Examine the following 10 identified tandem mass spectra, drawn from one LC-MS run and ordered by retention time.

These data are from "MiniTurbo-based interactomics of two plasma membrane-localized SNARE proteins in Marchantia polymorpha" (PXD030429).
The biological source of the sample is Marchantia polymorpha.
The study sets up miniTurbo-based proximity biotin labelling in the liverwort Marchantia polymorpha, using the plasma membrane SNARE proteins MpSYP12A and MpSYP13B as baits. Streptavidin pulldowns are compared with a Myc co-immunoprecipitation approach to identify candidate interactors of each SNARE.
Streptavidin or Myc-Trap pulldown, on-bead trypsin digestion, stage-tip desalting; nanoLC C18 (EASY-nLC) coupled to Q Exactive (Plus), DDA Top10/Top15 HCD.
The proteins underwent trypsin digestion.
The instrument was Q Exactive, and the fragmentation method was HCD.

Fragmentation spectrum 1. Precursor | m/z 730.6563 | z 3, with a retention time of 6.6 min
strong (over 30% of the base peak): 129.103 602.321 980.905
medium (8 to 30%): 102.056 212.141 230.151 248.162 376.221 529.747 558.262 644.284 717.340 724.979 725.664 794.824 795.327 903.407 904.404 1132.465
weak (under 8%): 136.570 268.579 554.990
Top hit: TKGGKDGGGGGGEGGDGEDPEQTK - good, 90%
Annotated peaks:
Imm-E: 102.056
y1-H2O+: 129.103
b2-H2O+: 212.141
b2+: 230.151
y2+: 248.162
y3+: 376.221
b13++: 529.747
b14++: 558.262
y5+: 602.321
b16++: 644.284
y6+: 717.340
precursor-NH3+++: 724.979
b19++: 794.824
b19++ M+1: 795.327
y8+: 903.407
y22++: 980.905
y11+: 1132.465

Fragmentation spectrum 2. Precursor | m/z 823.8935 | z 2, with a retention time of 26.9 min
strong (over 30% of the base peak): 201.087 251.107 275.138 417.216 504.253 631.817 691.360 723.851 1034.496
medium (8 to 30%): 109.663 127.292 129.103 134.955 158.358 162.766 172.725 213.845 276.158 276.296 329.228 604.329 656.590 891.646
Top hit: AEGQNIDEVSAKEEK - good, 90%
Annotated peaks:
y1-H2O+: 129.103
b2+: 201.087
y2+: 276.158
y5+: 604.329
y6+: 691.360
y13++: 723.851
y9+: 1034.496

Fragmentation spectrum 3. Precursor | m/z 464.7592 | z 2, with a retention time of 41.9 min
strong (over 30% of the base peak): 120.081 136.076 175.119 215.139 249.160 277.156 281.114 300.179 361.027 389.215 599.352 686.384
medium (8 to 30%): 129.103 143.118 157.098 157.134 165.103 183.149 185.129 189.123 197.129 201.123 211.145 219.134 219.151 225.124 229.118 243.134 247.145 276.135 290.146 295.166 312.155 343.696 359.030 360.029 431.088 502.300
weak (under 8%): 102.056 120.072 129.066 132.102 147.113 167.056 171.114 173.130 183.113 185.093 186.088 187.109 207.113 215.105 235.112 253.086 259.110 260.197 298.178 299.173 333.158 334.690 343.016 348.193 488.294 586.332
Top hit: ELSPIVDR - firm, 99%
Annotated peaks:
a1+: 102.056
y1+: 175.119
a2+: 215.139
b2-H2O+: 225.124
b2+: 243.134
y2+: 290.146
int(LSP): 298.178
y5++: 300.179
b3-H2O+: 312.155
y6-H2O++: 334.690
y6++: 343.696
y3+: 389.215
y4+: 502.300
y5+: 599.352
y6+: 686.384

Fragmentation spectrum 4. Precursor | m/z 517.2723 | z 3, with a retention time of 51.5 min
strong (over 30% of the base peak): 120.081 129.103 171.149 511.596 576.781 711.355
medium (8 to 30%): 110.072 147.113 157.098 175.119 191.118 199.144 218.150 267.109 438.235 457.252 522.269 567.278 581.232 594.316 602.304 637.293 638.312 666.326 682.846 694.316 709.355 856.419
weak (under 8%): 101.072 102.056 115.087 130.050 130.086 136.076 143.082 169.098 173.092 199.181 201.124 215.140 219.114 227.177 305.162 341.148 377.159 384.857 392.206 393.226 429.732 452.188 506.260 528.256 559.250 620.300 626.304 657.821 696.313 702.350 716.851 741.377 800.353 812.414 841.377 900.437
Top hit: KGLSREEIDEAFR - firm, 99%
Annotated peaks:
Imm-E: 102.056
Imm-F: 120.081
b2-NH3+: 169.098
y1+: 175.119
int(AF-CO): 191.118
int(LS): 201.124
int(AF): 219.114
y2-NH3+: 305.162
b7-NH3++: 392.206
y3+: 393.226
b9-NH3++: 506.260
precursor-NH3+++: 511.596
y4+: 522.269
y10++: 626.304
y5+: 637.293
y11++: 682.846
y12-H2O++: 702.350
y12++: 711.355
Probably mixed in: HEQGEIFAAEGYAK, charge 3, m/z 517.25; its peaks: y1+ 147.113, y2+ 218.150, b2+ 267.109, y4+ 438.235, b4+ 452.188, y5+ 567.278, b5+ 581.232, y6+ 638.312, b6+ 694.316, y7+ 709.355, y8+ 856.419

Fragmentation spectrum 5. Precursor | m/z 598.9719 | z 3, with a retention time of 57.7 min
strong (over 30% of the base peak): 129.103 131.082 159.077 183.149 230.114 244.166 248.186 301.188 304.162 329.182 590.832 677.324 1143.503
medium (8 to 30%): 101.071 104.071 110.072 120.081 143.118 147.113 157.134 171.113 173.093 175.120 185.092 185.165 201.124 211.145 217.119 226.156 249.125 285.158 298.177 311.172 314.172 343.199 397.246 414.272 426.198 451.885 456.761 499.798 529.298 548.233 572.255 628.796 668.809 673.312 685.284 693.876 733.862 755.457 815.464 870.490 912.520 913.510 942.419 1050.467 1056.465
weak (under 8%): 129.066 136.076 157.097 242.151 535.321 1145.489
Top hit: SAAVLPISNGSLHEDER - firm, 99%
Annotated peaks:
Imm-H: 110.072
a2+: 131.082
int(AV-CO): 143.118
b2+: 159.077
int(AV): 171.113
y1+: 175.120
int(LP-CO): 183.149
int(IS): 201.124
int(LP): 211.145
b3+: 230.114
int(AAV): 242.151
int(PIS): 298.177
a4+: 301.188
y2+: 304.162
b4-H2O+: 311.172
b4+: 329.182
y4+: 548.233
y10++: 572.255
y11++: 628.796
y12-NH3++: 668.809
y12++: 677.324
y5+: 685.284
y13++: 733.862
y8+: 942.419
y9+: 1056.465
y10+: 1143.503

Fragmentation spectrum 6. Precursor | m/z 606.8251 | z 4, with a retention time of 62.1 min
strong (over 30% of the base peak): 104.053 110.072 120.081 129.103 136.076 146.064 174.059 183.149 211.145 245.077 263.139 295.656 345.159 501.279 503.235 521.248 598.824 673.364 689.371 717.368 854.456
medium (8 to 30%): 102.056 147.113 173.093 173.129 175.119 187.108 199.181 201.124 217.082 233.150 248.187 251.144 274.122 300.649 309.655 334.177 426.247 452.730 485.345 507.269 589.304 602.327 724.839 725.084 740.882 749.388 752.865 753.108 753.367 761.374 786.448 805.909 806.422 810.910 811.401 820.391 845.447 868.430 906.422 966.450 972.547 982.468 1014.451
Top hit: RYNSPVPITADHTSVLATPQTR - good, 90%
Annotated peaks:
Imm-H: 110.072
Imm-Y: 136.076
y1+: 175.119
y4++: 251.144
b5-H2O++: 300.649
b5++: 309.655
y4+: 501.279
b4-H2O+: 503.235
b4+: 521.248
y5+: 602.327
y6+: 673.364
a6+: 689.371
b6+: 717.368
y14++: 749.388
b14-H2O++: 761.374
y7+: 786.448
b15-H2O++: 810.910
b15-NH3++: 811.401
y16-H2O++: 845.447
y16++: 854.456
y9+: 972.547

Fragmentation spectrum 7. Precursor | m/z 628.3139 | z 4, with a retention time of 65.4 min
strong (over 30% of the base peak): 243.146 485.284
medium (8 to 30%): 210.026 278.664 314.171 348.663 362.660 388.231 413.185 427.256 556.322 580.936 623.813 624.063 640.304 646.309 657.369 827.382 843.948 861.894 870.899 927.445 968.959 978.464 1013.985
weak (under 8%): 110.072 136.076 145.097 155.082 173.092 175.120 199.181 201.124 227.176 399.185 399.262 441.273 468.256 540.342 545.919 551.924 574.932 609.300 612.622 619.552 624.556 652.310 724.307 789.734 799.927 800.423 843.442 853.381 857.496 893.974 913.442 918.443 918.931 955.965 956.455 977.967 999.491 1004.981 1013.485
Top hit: GSDGRGGHTSEDRLLDSLTAPGGVR - good, 90%
Annotated peaks:
Imm-H: 110.072
int(TA-CO): 145.097
int(PG): 155.082
int(TA): 173.092
y1+: 175.120
int(LL-CO): 199.181
int(SL): 201.124
int(LL): 227.176
y5++: 243.146
y6++: 278.664
b8++: 362.660
y4+: 388.231
b9++: 413.185
y5-NH3+: 468.256
y5+: 485.284
b16+++: 551.924
y6+: 556.322
b17+++: 580.936
precursor-H2O++++: 623.813
precursor-NH3++++: 624.063
b19+++: 652.310
y7+: 657.369
b8+: 724.307
y15++: 799.927
y15++ M+1: 800.423
b16++: 827.382
y16++: 843.442
y16++ M+1: 843.948
b17-H2O++: 861.894
b17++: 870.899
y17++: 893.974
b18-H2O++: 918.443
b18-NH3++: 918.931
b18++: 927.445
b19-H2O++: 968.959
b19++: 977.967
b19++ M+1: 978.464
b20-NH3++: 1004.981
b20++: 1013.485
b20++ M+1: 1013.985

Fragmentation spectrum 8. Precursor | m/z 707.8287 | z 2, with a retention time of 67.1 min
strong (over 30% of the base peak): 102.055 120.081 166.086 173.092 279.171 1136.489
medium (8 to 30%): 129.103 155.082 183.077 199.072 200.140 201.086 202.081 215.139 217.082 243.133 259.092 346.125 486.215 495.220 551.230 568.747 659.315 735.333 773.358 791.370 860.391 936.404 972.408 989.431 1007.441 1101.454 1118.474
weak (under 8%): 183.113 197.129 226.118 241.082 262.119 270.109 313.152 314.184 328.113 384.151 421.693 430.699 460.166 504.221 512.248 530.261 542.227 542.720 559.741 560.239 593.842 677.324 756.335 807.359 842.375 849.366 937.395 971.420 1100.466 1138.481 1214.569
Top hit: EASNKFNSEELF - firm, 99%
Annotated peaks:
a1+: 102.055
Imm-F: 120.081
y1+: 166.086
a2+: 173.092
b2-H2O+: 183.077
int(SE-H2O): 199.072
b2+: 201.086
int(SN): 202.081
int(EL-CO): 215.139
int(SE): 217.082
int(EE-H2O): 241.082
int(EL): 243.133
int(EE): 259.092
int(FN): 262.119
b3-H2O+: 270.109
y2+: 279.171
int(SEE-H2O): 328.113
int(SEE): 346.125
b4-H2O+: 384.151
b8-H2O++: 430.699
int(NSEE): 460.166
b9-H2O++: 495.220
b9++: 504.221
b5-H2O+: 512.248
b5+: 530.261
b10-H2O++: 559.741
b10-NH3++: 560.239
b10++: 568.747
b6-H2O+: 659.315
b6+: 677.324
b7-H2O+: 773.358
b7+: 791.370
b8-H2O+: 860.391
b9-H2O+: 989.431
b9+: 1007.441
b10-H2O+: 1118.474
b10+: 1136.489
y10+: 1214.569

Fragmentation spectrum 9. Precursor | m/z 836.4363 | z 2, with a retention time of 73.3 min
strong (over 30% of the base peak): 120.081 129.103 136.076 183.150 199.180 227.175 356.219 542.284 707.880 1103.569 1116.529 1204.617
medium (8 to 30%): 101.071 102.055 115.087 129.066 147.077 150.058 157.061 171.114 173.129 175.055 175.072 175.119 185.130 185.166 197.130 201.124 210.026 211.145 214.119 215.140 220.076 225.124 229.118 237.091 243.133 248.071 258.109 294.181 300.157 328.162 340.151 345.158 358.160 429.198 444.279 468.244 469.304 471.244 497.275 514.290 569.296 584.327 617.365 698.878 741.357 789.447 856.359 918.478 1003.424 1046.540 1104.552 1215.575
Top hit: AGEPLTGQEATSLLER - good, 90%
Annotated peaks:
a2+: 101.071
Imm-E: 102.055
b2+: 129.066
y1+: 175.119
b3+: 258.109
int(LLE): 356.219
b5+: 468.244
int(PLTGQ): 497.275
b6+: 569.296
y5+: 617.365
y13-H2O++: 698.878
y13++: 707.880
y7+: 789.447
y8+: 918.478
y9+: 1046.540
y10+: 1103.569
y11+: 1204.617

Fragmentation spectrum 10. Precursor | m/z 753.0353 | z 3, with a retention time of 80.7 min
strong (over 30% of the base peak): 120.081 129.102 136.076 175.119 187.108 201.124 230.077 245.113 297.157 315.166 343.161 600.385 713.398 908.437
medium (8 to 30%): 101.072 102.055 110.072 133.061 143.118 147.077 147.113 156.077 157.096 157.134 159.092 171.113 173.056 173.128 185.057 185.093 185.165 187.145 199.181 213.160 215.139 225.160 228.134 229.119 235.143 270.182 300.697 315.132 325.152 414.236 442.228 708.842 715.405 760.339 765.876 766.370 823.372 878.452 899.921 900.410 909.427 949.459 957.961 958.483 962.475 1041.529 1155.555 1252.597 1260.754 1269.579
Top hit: GDGLVGLDNFNNYYDPSLKR - firm, 99%
Annotated peaks:
Imm-F: 120.081
int(VG-CO): 129.102
Imm-Y: 136.076
int(GL-CO): 143.118
int(VG): 157.096
int(GL): 171.113
b2+: 173.056
int(SL-CO): 173.128
y1+: 175.119
int(PS): 185.093
int(LV-CO): 185.165
int(SL): 201.124
int(LV): 213.160
int(LD): 229.119
b3+: 230.077
int(GLV): 270.182
y5++: 300.697
a4+: 315.166
b4-H2O+: 325.152
b4+: 343.161
a5+: 414.236
b5+: 442.228
y5+: 600.385
y11++: 708.842
y6+: 715.405
y12++: 765.876
y13++: 823.372
y15-NH3++: 899.921
y15++: 908.437
y16-NH3++: 949.459
y16++: 957.961
y8+: 1041.529
y10-NH3+: 1252.597